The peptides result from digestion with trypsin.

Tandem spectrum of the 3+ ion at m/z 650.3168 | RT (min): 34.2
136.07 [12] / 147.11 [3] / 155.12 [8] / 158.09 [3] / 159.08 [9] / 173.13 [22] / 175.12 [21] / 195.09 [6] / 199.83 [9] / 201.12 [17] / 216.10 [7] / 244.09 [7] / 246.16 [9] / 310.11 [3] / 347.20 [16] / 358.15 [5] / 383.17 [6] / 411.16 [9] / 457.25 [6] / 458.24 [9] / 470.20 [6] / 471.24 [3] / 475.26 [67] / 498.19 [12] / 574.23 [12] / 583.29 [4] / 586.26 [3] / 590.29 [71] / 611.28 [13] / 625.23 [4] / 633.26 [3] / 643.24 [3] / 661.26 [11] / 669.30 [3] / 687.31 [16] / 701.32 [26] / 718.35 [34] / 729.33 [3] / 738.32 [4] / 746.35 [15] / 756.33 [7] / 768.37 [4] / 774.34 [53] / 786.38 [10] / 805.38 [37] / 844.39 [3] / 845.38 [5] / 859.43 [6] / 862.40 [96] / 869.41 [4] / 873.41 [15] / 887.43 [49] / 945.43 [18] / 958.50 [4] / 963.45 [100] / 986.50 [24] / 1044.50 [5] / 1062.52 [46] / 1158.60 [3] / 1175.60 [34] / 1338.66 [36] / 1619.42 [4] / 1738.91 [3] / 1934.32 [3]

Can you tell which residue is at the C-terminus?
R, arginine.

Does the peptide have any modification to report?
No modification to report.

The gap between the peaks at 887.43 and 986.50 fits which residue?
The two peaks differ by 99.07; this matches valine (V), residue mass 99.07.

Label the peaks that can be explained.
m/z 963.45: y9
m/z 862.40: y8
m/z 590.29: y5
m/z 475.26: y4
m/z 774.34: b7
m/z 887.43: b8
m/z 1062.52: y10
m/z 805.38: y7
m/z 1338.66: y12
m/z 718.35: y6
m/z 1175.60: y11
m/z 701.32: y6-NH3
m/z 986.50: b9
m/z 173.13: a2
m/z 175.12: y1
m/z 945.43: y9-H2O
m/z 201.12: b2
m/z 347.20: y3
m/z 746.35: a7
m/z 611.28: b6
m/z 136.07: Imm-Y
m/z 246.16: y2
m/z 458.24: y4-NH3
m/z 411.16: int(TDGH)
m/z 159.08: int(TG)
m/z 756.33: b7-H2O
m/z 216.10: int(SQ)
m/z 244.09: int(QD)
m/z 859.43: a8
m/z 195.09: int(GH)
m/z 457.25: y4-H2O
m/z 845.38: y8-NH3
m/z 358.15: int(GHY)
m/z 1044.50: y10-H2O
m/z 583.29: a6
m/z 958.50: a9
m/z 869.41: b8-H2O
m/z 471.24: int(GHYL)
m/z 844.39: y8-H2O
m/z 310.11: int(DGH)
m/z 158.09: y1-NH3
m/z 729.33: b14-NH3++

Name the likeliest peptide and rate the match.
LSTDGHYLVTGSQDQTAR
Estimated confidence: 99%